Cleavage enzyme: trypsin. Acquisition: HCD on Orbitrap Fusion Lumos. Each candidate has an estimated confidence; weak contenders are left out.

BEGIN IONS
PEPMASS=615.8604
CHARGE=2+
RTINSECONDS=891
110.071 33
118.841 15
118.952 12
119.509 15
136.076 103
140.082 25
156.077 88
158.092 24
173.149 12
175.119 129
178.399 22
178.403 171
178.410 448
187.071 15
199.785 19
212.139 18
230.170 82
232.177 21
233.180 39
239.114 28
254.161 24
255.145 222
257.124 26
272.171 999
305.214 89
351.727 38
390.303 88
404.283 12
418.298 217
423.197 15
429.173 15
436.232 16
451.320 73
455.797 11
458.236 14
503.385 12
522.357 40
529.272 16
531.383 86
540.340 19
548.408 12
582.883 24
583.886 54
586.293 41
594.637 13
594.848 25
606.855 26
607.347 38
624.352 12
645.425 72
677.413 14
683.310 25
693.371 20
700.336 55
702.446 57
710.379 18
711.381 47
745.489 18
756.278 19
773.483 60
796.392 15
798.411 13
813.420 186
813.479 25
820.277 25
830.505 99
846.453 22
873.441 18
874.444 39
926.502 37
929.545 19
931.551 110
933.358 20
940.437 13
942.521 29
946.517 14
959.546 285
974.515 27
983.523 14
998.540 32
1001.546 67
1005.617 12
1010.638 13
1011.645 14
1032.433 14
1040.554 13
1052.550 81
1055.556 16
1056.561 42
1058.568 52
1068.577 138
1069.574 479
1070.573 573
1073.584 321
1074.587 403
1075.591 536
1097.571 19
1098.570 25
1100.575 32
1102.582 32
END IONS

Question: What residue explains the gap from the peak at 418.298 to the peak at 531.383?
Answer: The gap equals 113.085 and corresponds to leucine or isoleucine (L/I), which has a residue mass of 113.084.

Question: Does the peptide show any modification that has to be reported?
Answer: Yes. Modification(s): a TMTpro tag on the N-terminus.

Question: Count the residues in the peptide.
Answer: The peptide has 9 residues.

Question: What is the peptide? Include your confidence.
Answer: [+304.2071]-ILNGAGEPR
Conf.: firm, 99%

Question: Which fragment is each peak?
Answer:
- y2, 272.17
- b7, 959.55
- y2-NH3, 255.15
- b1, 418.30
- y8, 813.42
- y1, 175.12
- a7, 931.55
- b6, 830.51
- intact tag, 305.21
- a1, 390.30
- b2, 531.38
- b3, 645.43
- b5, 773.48
- b4, 702.45
- y7, 700.34
- y6, 586.29
- precursor-NH3++, 607.35
- b7-NH3, 942.52
- precursor-H2O++, 606.86
- b6-NH3, 813.48
- y7-NH3, 683.31
- y1-NH3, 158.09
- y2-H2O, 254.16
- a5, 745.49
- y5, 529.27
- y8-NH3, 796.39
- y4, 458.24
- a2, 503.39

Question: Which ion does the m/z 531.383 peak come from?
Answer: m/z 531.383 = b2; the first 2 residues (IL), charge 1+.

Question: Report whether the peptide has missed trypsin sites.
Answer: None.

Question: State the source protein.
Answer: Plasma membrane calcium-transporting ATPase 2 (ATP2B2, Q01814), residues 638 to 646.

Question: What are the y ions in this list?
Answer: y1, y2, y4, y5, y6, y7 and y8.